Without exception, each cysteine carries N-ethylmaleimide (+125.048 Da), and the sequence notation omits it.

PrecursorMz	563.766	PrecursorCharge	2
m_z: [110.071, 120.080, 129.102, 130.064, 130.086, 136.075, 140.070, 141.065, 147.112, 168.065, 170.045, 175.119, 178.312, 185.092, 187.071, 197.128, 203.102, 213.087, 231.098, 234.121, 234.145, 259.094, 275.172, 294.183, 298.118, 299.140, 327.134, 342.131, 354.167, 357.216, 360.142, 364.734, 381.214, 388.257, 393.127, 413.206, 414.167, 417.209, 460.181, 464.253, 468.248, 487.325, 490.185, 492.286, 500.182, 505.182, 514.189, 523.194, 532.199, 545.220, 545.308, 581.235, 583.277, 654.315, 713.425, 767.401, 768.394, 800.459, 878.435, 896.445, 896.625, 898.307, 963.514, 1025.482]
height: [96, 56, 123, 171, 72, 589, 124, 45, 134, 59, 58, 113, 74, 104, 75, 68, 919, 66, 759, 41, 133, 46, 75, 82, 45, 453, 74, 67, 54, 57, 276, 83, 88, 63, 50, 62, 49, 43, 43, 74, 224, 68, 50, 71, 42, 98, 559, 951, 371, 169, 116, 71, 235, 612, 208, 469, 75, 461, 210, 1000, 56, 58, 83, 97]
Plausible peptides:
1. TEELADSFSK | confident, 99%
Elemental formula: C48H75N11O20 | Monoisotopic mass: 1125.5190 Da | Bond coverage: 9 of 9
Peak identities: 120.08 [F immonium] | 129.10 [y1-H2O] | 130.09 [y1-NH3] | 147.11 [y1] | 187.07 [int AD] | 203.10 [a2] | 213.09 [b2-H2O] | 231.10 [b2] | 234.15 [y2] | 259.09 [int EE] | 342.13 [b3-H2O] | 360.14 [b3] | 381.21 [y3] | 468.25 [y4] | 583.28 [y5] | 654.32 [y6] | 767.40 [y7] | 878.44 [y8-H2O] | 896.45 [y8] | 1025.48 [y9]

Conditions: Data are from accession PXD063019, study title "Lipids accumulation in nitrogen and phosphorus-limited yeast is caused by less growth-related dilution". Species listed for the study: Yarrowia lipolytica and Rhodotorula toruloides. Conditions of this sample: strain: IFO0880; material: cells; method: label-free data-dependent acquisition, Orbitrap Fusion Lumos. Proteolysis was carried out with trypsin. Frag. method: HCD.